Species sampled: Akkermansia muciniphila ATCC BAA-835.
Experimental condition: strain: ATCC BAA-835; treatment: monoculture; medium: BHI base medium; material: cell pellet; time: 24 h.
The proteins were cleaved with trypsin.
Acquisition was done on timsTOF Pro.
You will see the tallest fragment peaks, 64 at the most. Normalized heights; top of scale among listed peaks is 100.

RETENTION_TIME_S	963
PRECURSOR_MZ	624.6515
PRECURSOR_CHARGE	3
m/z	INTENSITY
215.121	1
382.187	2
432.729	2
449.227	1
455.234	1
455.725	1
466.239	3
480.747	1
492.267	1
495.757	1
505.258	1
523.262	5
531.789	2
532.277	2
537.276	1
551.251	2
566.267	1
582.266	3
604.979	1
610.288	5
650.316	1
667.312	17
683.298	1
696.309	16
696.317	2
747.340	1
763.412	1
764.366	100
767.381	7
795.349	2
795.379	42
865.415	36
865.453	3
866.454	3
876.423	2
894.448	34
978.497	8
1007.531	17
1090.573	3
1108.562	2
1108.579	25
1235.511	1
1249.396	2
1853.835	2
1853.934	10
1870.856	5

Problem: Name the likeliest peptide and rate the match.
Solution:
  MLHEANVVITPGSGFGSR (very strong)

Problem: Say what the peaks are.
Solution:
mz,ion
466.239,y4
523.262,y5
610.288,y6
667.312,y7
764.366,y8
865.415,y9
978.497,y10
382.187,b3
582.266,b5
696.317,b6
795.379,b7
894.448,b8
1007.531,b9
1108.579,b10
747.340,y8-NH3
480.747,y10-H2O++
495.757,b9-NH3++
1090.573,b10-H2O
767.381,a7
866.454,a8